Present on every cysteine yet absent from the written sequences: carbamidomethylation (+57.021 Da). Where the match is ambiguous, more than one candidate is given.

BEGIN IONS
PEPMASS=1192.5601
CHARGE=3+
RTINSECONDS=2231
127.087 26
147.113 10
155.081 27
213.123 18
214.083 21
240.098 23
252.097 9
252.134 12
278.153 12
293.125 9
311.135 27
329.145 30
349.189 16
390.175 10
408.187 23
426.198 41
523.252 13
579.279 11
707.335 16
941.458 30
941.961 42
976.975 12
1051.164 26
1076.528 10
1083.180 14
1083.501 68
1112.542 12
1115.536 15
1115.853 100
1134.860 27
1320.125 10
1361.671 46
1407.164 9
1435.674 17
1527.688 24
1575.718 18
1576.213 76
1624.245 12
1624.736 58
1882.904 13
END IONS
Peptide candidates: {"SSGPPPPSGSSGSEAAAGAAAPASQHPATGTGAVQTEAMK": 0.90}
Calculated mass: 3574.6594 Da; Intensity explained: 39%; Bond coverage: 13 of 39; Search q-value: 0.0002; Measured neutral mass: 3574.658 Da; Order not fixed by the main ion series: S1-G3, P7-S8, G9-A17, G18-A20, P22-H26, P27-Q35, T36-E37
Assigned peaks: {"y14": 1361.67, "y19^2+i": 941.96, "b5": 426.20, "y19^2": 941.46, "b4": 329.15, "b4-H2O": 311.14, "b5-H2O": 408.19, "b3-H2O": 214.08, "b8": 707.34, "y3": 349.19, "y37^3": 1115.54, "b6": 523.25, "internal GPP": 252.13, "y20^2": 976.98, "y2": 278.15, "y5": 579.28, "y23^2": 1076.53, "y1": 147.11}

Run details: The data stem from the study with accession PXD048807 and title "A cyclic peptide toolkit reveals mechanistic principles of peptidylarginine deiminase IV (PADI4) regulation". This sample is of Mus musculus origin. Recorded for this sample: strain: E14 mouse embryonic stem cells; material: cell lysate; genotype: stable expression of human PADI4; extract: cyclic peptide pull-down. The enzyme used for digestion was trypsin. Instrument: Q Exactive, HCD.